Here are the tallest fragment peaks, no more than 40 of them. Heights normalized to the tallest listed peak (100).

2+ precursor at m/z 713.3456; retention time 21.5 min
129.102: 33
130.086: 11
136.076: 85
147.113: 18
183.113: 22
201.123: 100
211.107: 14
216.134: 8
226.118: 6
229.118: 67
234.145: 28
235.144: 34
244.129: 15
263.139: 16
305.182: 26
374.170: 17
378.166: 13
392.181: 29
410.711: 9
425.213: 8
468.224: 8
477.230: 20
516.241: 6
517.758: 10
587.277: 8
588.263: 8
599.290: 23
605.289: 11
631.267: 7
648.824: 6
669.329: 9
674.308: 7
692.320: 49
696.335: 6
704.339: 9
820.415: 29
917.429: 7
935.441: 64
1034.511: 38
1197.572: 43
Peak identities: 147.113 (y1 +K), 234.145 (y2 +S), 305.182 (y3 +A), 477.230 (y5 +GD), 605.289 (y6 +Q), 692.320 (y7 +S), 820.415 (y8 +K), 410.711 (y8^2), 935.441 (y9 +D), 468.224 (y9^2), 1034.511 (y10 +V), 517.758 (y10^2), 1197.572 (y11 +Y), 599.290 (y11^2), 648.824 (y12^2 +V), 229.118 (b2 +EV), 392.181 (b3 +Y), 129.102 (y1-H2O), 130.086 (y1-NH3), 216.134 (y2-H2O), 587.277 (y6-H2O), 674.308 (y7-H2O), 917.429 (y9-H2O), 211.107 (b2-H2O), 374.170 (b3-H2O), 588.263 (b5-H2O), 201.123 (a2), 704.339 (precursor-H2O^2), 235.144 (internal-VY-CO), 244.129 (internal-DK), 263.139 (internal-VY), 378.166 (internal-YVD), 136.076 (imm(Y))
Sequence: EVYVDKSQGDASK
Match confidence: 0.99
Modifications: none; Elemental formula: C60H96N16O24; Share of listed intensity explained: 93%; Backbone bonds with an ion: 11 of 12; Taxon: Homo sapiens; Measured neutral mass: 1424.677 Da

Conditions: The sample material stems from Homo sapiens. The sample: clinical group: histologically normal; time: adult; material: gallbladder; extract: basic reversed-phase peptide fractionation; method: basic reversed-phase fractionation, LTQ Orbitrap Elite; fraction: 11. Precursors were fragmented using HCD.